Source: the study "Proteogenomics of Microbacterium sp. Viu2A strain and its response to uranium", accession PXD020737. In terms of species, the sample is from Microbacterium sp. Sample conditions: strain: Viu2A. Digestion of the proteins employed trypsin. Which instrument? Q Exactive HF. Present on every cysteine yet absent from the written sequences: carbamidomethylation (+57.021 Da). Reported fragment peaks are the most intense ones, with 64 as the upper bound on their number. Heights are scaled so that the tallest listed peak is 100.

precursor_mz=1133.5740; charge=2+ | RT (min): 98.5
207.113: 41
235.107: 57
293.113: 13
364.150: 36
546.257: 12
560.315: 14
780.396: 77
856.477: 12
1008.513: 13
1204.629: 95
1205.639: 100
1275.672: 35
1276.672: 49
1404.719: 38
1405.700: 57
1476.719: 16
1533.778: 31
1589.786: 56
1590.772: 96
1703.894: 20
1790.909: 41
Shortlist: {"AYELSLGGAEAPVIDGYTGVQR": "90%"}
Modifications: none
Elemental formula: C100H156N26O34
Intensity explained: 70%
Backbone bonds with an ion: 9 of 21
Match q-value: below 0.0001
Residues whose order the peaks leave open: A1-Y2, L4-L6, G7-A9, P12-V13, I14-D15, G16-Y17, T18-R22
Peak identities:
207.113: 41 [a2]
235.107: 57 [b2]
293.113: 13 [int(YE)]
364.150: 36 [b3]
546.257: 12 [b5-H2O]
560.315: 14 [y5]
780.396: 77 [y7]
856.477: 12 [unknown]
1008.513: 13 [y9]
1204.629: 95 [y11]
1205.639: 100 [y11 iso1]
1275.672: 35 [y12]
1276.672: 49 [y12 iso1]
1404.719: 38 [y13]
1405.700: 57 [unknown]
1476.719: 16 [unknown]
1533.778: 31 [unknown]
1589.786: 56 [y16]
1590.772: 96 [unknown]
1703.894: 20 [unknown]
1790.909: 41 [unknown]